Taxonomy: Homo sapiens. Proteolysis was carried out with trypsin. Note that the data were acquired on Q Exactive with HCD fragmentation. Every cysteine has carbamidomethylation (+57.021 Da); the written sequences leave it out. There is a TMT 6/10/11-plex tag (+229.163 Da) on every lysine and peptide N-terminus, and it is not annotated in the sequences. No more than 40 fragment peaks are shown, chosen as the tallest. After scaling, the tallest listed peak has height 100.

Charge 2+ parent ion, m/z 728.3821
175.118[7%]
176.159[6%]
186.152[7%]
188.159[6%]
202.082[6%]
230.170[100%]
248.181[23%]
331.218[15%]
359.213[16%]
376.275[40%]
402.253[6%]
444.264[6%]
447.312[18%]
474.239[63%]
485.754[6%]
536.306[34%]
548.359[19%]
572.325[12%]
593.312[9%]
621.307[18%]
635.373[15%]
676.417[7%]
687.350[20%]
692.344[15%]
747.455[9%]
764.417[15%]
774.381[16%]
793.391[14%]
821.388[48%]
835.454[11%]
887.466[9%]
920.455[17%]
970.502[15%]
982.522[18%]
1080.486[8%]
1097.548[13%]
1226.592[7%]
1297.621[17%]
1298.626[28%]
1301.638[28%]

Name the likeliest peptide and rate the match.
EDFAEVCK
Posterior probability: 0.99
Other contenders: -

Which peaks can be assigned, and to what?
intact tag (230.170); b2 (474.239); b5 (821.388); y1 (376.275); y2 (536.306); b3 (621.307); y6 (982.522); b6 (920.455); b1 (359.213); y3 (635.373); b4 (692.344); y4 (764.417); a1 (331.218); a5 (793.391); y7 (1097.548); y5 (835.454); a3 (593.312); b7 (1080.486)

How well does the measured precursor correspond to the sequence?
The calculated m/z comes out at 728.3813, for an error of +1.1 ppm.

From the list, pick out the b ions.
b1, b2, b3, b4, b5, b6 and b7.